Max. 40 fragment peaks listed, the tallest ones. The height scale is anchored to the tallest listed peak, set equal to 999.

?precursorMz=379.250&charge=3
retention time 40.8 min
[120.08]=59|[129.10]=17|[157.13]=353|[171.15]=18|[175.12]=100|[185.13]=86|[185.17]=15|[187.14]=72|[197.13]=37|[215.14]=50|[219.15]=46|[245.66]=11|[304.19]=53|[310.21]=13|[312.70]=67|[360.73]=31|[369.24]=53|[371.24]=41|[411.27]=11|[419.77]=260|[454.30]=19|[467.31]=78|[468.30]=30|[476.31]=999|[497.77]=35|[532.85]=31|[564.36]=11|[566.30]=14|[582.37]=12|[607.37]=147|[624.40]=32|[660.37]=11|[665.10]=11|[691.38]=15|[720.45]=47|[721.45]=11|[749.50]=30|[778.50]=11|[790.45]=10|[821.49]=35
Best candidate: AILTLPRPVR (confident, 99%)
Intensity explained: 86% | Protein's organism: Homo sapiens | Neutral mass: 1134.728 Da | Stretches of unproven order: P6-R7, P8-V9
What each peak is: y8++ at 476.31; a2 at 157.13; y7++ at 419.77; y5-NH3 at 607.37; y1 at 175.12; b2 at 185.13; y8-H2O++ at 467.31; LT-CO internal at 187.14; y5++ at 312.70; y5-NH3++ at 304.19; y6++ at 369.24; LT internal at 215.14; y6-NH3 at 720.45; y3 at 371.24; PV internal at 197.13; y7-NH3 at 821.49; y5 at 624.40; y9++ at 532.85; y6-NH3++ at 360.73

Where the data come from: Species of origin: Homo sapiens. Dissociation method: HCD.